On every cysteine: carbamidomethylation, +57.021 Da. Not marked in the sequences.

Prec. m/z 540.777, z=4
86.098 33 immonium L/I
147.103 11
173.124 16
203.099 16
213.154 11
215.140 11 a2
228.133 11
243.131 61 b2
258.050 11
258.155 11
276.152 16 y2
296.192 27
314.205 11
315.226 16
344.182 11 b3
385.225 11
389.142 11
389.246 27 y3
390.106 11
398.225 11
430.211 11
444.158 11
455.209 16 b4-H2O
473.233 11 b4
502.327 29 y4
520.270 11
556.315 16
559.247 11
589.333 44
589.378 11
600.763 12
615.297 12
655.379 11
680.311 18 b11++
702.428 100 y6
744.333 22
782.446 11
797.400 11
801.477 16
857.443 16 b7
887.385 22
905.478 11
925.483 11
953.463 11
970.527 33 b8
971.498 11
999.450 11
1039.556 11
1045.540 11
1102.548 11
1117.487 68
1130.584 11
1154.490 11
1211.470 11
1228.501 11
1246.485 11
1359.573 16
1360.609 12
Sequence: IETELRDICNDVLSLLEK [99%]
Chemical formula: C92H158N24O33S | Intensity explained: 37% | Bond coverage: 10 of 17 | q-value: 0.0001 | Protein match: 14-3-3 protein zeta/delta (YWHAZ, P63104) | Location: 86-103 | Precursor neutral mass: 2159.079 Da | Order not fixed by the main ion series: I1-E2, L5-D7, C9-D11, L13-S14, E17-K18

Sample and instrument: Sample from Homo sapiens. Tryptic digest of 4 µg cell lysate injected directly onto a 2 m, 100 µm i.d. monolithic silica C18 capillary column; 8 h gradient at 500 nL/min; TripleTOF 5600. The digest was prepared with trypsin. MS used: TripleTOF 5600.